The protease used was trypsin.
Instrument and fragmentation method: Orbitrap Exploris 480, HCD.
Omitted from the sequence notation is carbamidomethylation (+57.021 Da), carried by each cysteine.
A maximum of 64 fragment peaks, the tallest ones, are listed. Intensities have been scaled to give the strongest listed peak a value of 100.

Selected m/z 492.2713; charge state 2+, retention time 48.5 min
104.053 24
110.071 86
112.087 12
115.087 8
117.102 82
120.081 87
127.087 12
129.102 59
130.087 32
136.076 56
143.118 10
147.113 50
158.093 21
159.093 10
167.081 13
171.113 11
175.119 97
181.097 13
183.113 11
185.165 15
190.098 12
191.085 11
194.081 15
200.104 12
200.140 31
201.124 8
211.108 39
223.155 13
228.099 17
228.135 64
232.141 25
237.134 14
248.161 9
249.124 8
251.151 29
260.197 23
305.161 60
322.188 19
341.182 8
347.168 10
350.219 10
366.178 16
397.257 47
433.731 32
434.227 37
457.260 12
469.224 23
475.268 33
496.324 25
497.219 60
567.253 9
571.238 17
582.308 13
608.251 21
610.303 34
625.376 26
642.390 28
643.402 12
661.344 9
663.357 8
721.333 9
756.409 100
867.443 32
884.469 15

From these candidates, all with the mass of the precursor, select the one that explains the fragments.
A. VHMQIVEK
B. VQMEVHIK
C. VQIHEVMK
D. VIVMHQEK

Answer: B, VQMEVHIK. Matched b and y ions per candidate: 4 for A, 7 for B, 4 for C and 2 for D.

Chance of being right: 99%
Peak annotations:
756.409,y6
110.071,H immonium
228.135,b2
497.219,int(MEVH)
129.102,y1-H2O
147.113,y1
397.257,y3
211.108,b2-NH3
434.227,y7-NH3²⁺
130.087,y1-NH3
433.731,y7-H2O²⁺
867.443,y7-NH3
200.140,a2
496.324,y4
104.053,M immonium
260.197,y2
366.178,int(EVH)
884.469,y7
350.219,int(VHI)